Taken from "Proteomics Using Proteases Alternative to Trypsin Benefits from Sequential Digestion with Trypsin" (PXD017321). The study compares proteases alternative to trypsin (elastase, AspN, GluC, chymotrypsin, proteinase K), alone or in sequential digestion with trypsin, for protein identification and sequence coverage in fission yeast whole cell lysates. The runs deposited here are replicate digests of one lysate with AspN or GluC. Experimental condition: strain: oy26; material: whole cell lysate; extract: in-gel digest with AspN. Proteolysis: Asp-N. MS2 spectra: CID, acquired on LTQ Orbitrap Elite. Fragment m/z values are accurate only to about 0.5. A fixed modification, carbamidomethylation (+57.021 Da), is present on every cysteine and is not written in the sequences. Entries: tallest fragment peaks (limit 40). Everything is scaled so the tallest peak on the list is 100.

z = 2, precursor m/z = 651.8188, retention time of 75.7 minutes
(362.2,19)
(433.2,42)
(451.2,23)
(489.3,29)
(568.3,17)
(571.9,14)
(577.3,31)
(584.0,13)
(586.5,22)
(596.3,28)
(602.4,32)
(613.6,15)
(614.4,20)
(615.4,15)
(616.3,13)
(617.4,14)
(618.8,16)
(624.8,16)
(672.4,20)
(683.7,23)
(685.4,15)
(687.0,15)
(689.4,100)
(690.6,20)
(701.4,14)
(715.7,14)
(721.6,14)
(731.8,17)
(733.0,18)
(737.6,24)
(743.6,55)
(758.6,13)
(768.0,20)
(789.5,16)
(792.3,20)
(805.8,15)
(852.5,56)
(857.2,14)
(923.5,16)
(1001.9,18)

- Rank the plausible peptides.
  ESYAYSLRNSL (0.99)

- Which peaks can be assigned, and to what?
  689.4	y6+
852.5	y7+
433.2	b4-H2O+
602.4	y5+
489.3	y4+
596.3	b5-H2O+
451.2	b4+
690.6	y6+ M+1
614.4	b5+
672.4	y6-NH3+
362.2	b3-H2O+
923.5	y8+
701.4	b6+